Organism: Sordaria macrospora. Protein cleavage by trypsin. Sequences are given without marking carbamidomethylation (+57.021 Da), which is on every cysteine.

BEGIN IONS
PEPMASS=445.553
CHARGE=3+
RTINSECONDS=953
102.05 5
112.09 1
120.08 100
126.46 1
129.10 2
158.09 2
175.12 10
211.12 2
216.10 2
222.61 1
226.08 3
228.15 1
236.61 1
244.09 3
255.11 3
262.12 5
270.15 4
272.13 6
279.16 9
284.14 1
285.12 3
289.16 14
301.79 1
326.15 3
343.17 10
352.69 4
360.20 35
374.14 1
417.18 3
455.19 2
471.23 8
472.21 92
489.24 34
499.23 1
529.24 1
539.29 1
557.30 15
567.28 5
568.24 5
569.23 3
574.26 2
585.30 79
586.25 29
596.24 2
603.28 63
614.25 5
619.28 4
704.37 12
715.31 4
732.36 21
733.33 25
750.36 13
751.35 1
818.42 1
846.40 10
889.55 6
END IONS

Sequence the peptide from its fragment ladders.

The precursor has m/z 445.553 and charge 3+, which gives a neutral mass of 1333.637 Da.

y series (read from the C-terminus; start 19.018, water plus a proton):
y1 175.12: +156.10 = R
y2 289.16: +114.04 = N
y3 360.20: +71.04 = A
y4 489.24: +129.04 = E
y5 603.28: +114.04 = N
y6 750.36: +147.08 = F
Remaining mass between the last y ion and MH+: 584.28 = an unassigned stretch

b ladder (N-terminus first), start = proton (1.007):
b2 228.15: +227.14 = a gap that could be A + R, or L/I + N, or Q + V
b3 343.17: +115.02 = D
b4 472.21: +129.04 = E
b5 585.30: +113.09 = L/I
b6 732.36: +147.06 = F
b7 846.40: +114.04 = N

These singly charged ions give only part of the sequence: {227.14}DELFNEANR. Any L could be I.

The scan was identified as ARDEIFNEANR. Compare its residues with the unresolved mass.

- AR: calculated 227.138, observed 227.14
Peptide mass: 1333.637 Da (calculated).

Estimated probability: 99%
Explained peaks: 175.12 is y1, 289.16 is y2, 360.20 is y3, 489.24 is y4, 603.28 is y5, 750.36 is y6, 228.15 is b2, 343.17 is b3, 472.21 is b4, 236.61 is b4++, 585.30 is b5, 732.36 is b6, 846.40 is b7, 158.09 is y1-NH3, 272.13 is y2-NH3, 471.23 is y4-H2O, 586.25 is y5-NH3, 733.33 is y6-NH3, 211.12 is b2-NH3, 326.15 is b3-NH3, 455.19 is b4-NH3, 567.28 is b5-H2O, 557.30 is a5, 704.37 is a6, 216.10 is int. NE-CO, 226.08 is int. NE-H2O, 244.09 is int. NE, 262.12 is int. FN, 112.09 is imm(R-NH3), 120.08 is imm(F)